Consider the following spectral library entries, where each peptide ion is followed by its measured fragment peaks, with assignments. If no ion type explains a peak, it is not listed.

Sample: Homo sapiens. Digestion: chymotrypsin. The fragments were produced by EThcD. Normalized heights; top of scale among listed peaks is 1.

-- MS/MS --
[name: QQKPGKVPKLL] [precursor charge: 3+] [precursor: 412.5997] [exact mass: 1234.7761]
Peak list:
	240.098; 0.23 b2-NH3
	257.124; 0.21 b2
	274.151; 0.26 c2
	357.262; 0.04 z3
	406.595; 0.06 p-H2O^3
	406.926; 0.08 p-NH3^3
	499.299; 0.22 c4
	504.819; 0.60 c9^2
	546.356; 0.13 z10^2
	553.383; 0.25 z5
	556.320; 0.50 c5
	561.361; 0.38 c10^2
	569.402; 0.03 y5
	681.478; 0.49 z6
	684.415; 0.25 c6
	697.498; 0.04 y6
	738.499; 0.24 z7
	851.571; 0.06 y8
	880.536; 0.24 c8
	963.647; 1.00 z9
	1008.631; 0.11 c9
	1091.705; 0.03 z10
	1092.711; 0.11 z10+H
	1121.711; 0.04 c10
Reliability: secure, 99%

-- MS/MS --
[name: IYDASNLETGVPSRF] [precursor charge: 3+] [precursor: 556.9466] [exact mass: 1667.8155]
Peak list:
	294.181; 0.23 c2
	506.272; 1.00 y4
	567.278; 0.58 c5
	589.323; 0.46 z5
	662.363; 0.24 y6
	681.319; 0.68 c6
	747.389; 0.27 z7
	760.889; 0.92 c14^2
	770.362; 0.39 z14^2
	794.401; 0.28 c7
	876.435; 0.23 z8
	923.447; 0.66 c8
	989.515; 0.67 z9
	1024.494; 0.56 c9
	1081.513; 0.62 c10
	1103.559; 0.60 z10
	1190.595; 0.20 z11
	1364.666; 0.68 c13
	1377.656; 0.59 z13+H
	1540.720; 0.30 z14+H
Reliability: secure, 99%